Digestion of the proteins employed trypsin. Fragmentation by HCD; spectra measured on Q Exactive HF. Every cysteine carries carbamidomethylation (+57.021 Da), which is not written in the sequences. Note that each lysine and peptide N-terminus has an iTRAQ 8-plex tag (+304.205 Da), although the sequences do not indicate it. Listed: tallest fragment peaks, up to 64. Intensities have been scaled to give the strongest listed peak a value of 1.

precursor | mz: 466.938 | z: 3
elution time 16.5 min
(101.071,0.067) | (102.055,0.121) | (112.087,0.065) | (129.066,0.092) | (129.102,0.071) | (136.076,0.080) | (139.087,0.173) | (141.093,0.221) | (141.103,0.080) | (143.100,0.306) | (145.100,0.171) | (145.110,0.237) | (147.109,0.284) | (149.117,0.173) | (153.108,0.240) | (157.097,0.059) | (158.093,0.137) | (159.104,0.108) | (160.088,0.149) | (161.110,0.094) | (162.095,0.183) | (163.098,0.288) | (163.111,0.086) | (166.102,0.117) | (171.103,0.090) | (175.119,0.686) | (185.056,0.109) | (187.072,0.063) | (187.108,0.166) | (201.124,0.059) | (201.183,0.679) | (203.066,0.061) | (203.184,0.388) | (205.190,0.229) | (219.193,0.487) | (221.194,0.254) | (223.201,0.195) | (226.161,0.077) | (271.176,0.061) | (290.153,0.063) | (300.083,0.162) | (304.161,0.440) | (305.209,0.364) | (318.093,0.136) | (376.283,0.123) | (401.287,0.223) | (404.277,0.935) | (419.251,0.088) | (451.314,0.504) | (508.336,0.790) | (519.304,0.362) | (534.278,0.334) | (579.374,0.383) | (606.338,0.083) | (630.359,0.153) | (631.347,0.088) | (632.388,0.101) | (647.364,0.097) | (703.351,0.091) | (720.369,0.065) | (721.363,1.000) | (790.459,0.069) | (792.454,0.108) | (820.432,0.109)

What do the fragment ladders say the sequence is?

Converting the precursor at m/z 466.938 (3+) to neutral mass gives 1397.792 Da.

The y series goes from the C-terminus, and its starting value is water plus a proton (19.018):
y1 451.314: +432.296 = K(+304.21)
y2 508.336: +57.022 = G
y3 579.374: +71.038 = A
Delta mass, final y ion to intact peptide (MH+): 819.43 = a gap (residues unknown)

The b series goes from the N-terminus, and its starting value is a proton (1.007):
b1 404.277: +403.270 = V with the terminal +304.21
b2 519.304: +115.027 = maybe D
b3 606.338: +87.034 = S
b4 721.363: +115.025 = D
b5 820.432: +99.069 = V
Taking water and the last b ion from MH+ leaves 560.36 = a gap consistent with K(+304.21) + Q

Reading, N- to C-terminus: V<gap 115.027>SDVAGK (unresolved stretches are given as masses).

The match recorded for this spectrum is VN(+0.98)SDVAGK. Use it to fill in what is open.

115.027 = N(+0.98) (calculated 115.027)
Peptide mass: 1397.798 Da (calculated).

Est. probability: 99%
Explained peaks: 451.31 (y1) | 226.16 (y1 2+) | 508.34 (y2) | 579.37 (y3) | 404.28 (b1) | 519.30 (b2) | 606.34 (b3) | 721.36 (b4) | 820.43 (b5) | 703.35 (b4-H2O) | 376.28 (a1) | 300.08 (internal N(+0.98)SD-H2O) | 318.09 (internal N(+0.98)SD) | 305.21 (tag ion)